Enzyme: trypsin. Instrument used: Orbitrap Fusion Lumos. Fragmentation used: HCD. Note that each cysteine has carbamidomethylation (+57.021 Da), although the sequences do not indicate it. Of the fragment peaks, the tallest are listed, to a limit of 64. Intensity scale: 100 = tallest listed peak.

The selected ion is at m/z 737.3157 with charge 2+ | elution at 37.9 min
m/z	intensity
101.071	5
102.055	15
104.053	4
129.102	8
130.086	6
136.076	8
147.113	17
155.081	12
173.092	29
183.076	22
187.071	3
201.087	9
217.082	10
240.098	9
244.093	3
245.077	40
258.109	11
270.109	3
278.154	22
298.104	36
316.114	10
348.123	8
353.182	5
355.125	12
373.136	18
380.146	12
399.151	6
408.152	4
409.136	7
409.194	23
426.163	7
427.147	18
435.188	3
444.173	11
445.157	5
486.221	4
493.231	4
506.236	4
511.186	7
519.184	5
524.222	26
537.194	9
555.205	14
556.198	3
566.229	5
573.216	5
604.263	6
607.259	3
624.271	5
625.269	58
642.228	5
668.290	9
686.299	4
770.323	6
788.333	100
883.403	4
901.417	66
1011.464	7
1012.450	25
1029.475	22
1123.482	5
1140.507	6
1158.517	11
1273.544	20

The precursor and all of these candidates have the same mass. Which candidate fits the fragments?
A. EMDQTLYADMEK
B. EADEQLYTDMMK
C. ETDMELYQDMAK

EADEQLYTDMMK, option B.

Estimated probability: 99%
Marked peaks:
101.071: immonium Q
102.055: a1
104.053: immonium M
129.102: y1-H2O
130.086: y1-NH3
136.076: immonium Y
147.113: y1
173.092: a2
183.076: b2-H2O
187.071: AD internal
201.087: b2
217.082: TD internal
240.098: EQ-H2O internal
245.077: DE internal
258.109: EQ internal
278.154: y2
298.104: b3-H2O
316.114: b3
348.123: TDM internal
355.125: DEQ-H2O internal
373.136: DEQ internal
380.146: YTD internal
409.194: y3
427.147: b4-H2O
444.173: ADEQ internal
445.157: b4
486.221: DEQL internal
493.231: LYTD internal
506.236: y8-H2O++
511.186: YTDM internal
524.222: y4
555.205: b5-H2O
573.216: b5
607.259: y5-H2O
625.269: y5
668.290: b6-H2O
686.299: b6
770.323: y6-H2O
788.333: y6
883.403: y7-H2O
901.417: y7
1011.464: y8-H2O
1012.450: y8-NH3
1029.475: y8
1140.507: y9-H2O
1158.517: y9
1273.544: y10